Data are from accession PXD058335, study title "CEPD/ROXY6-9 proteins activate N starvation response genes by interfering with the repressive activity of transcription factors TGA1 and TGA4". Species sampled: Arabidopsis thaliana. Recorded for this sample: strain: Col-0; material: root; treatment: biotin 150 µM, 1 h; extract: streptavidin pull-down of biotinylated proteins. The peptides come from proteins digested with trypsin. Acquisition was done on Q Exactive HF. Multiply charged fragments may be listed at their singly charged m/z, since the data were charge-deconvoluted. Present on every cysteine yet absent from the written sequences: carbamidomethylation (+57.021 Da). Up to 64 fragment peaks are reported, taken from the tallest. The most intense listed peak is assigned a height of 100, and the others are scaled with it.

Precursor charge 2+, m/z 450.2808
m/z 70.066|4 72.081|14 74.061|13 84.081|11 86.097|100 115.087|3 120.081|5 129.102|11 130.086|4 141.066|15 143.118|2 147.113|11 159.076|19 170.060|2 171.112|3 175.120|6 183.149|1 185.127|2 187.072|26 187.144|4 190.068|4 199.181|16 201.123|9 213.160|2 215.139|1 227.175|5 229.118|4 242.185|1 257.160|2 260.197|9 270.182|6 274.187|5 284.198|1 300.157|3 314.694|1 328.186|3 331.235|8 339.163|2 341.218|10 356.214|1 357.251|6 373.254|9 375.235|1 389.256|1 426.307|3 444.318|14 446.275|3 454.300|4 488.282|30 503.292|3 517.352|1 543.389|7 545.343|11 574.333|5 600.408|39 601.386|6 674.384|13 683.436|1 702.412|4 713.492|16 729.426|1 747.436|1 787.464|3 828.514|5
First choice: ADLGVLALK
Posterior probability: 0.99
Theoretical neutral mass: 898.5488 Da
Precursor mass error: -1.9 ppm
Share of listed intensity explained: 64%
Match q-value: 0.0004
Observed mass: 898.547 Da
Residues whose order the peaks leave open: none
Assigned peaks: 72.081 immonium V, 84.081 immonium K-NH3, 86.097 immonium L/I, 129.102 y1-H2O, 130.086 y1-NH3, 143.118 internal-LG-CO, 147.113 y1, 159.076 a2, 171.112 internal-LG, 185.127 internal-LA, 187.072 b2, 201.123 internal-DL-CO, 213.160 internal-VL, 229.118 internal-DL, 242.185 y2-H2O, 260.197 y2, 270.182 internal-LGV, 284.198 internal-VLA, 300.157 b3, 331.235 y3, 339.163 b4-H2O, 341.218 internal-GVLA, 357.251 y7++, 426.307 y4-H2O, 444.318 y4, 543.389 y5, 600.408 y6, 713.492 y7, 828.514 y8